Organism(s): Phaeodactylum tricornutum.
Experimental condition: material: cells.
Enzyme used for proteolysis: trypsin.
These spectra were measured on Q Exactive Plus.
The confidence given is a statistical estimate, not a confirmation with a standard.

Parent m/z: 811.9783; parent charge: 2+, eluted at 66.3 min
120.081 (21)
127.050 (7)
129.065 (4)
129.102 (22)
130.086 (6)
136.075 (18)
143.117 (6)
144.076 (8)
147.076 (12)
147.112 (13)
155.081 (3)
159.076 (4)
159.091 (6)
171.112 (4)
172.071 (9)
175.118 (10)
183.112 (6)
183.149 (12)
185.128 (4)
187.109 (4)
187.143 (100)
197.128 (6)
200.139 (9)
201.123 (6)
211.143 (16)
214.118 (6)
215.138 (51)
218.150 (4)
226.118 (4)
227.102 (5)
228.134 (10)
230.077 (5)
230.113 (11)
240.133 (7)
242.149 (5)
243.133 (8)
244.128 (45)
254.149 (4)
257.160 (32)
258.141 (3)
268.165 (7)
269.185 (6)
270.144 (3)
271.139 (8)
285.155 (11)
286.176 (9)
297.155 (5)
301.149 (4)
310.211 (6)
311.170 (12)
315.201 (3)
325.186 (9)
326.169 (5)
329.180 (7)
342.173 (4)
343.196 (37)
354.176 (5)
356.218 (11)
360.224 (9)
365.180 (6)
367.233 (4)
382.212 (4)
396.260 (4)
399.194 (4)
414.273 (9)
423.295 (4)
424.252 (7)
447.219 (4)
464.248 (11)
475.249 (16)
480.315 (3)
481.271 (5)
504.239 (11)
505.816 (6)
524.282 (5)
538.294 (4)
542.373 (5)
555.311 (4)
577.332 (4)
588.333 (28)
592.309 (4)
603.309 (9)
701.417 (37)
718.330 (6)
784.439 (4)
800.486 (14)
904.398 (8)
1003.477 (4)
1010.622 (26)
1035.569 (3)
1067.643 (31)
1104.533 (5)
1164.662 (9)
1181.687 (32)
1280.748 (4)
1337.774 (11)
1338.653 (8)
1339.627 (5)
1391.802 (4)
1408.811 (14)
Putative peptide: TIAGVNGPLVILDNVK, confident, 99%
Modifications: none; Molecular formula: C73H127N19O22; Theoretical neutral mass: 1621.9403 Da; Backbone bonds with an ion: 12 of 15; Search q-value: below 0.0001; From protein: Vacuolar proton pump subunit B (PHATRDRAFT_24978, B7FQQ8)
Annotated peaks: 147.112 [y(1) +K] | 360.224 [y(3) +NV] | 475.249 [y(4) +D] | 588.333 [y(5) +L] | 701.417 [y(6) +I] | 800.486 [y(7) +V] | 1010.622 [y(9) +PL] | 505.816 [y(9)^2] | 1067.643 [y(10) +G] | 1181.687 [y(11) +N] | 1280.748 [y(12) +V] | 1337.774 [y(13) +G] | 1408.811 [y(14) +A] | 215.138 [b(2) +TI] | 286.176 [b(3) +A] | 343.196 [b(4) +G] | 129.102 [y(1)-18] | 130.086 [y(1)-17] | 1164.662 [y(11)-17] | 197.128 [b(2)-18] | 268.165 [b(3)-18] | 325.186 [b(4)-18] | 424.252 [b(5)-18] | 538.294 [b(6)-18] | 187.143 [a(2)] | 315.201 [a(4)] | 129.065 [internal AG] | 144.076 [internal NG-28] | 155.081 [internal GP] | 172.071 [internal NG] | 183.149 [internal PL-28] | 185.128 [internal IA] | 211.143 [internal PL] | 214.118 [internal VN] | 228.134 [internal AGV] | 230.077 [internal DN] | 242.149 [internal IAG] | 271.139 [internal GVN] | 310.211 [internal PLV] | 342.173 [internal AGVN] | 367.233 [internal GPLV] | 423.295 [internal PLVI]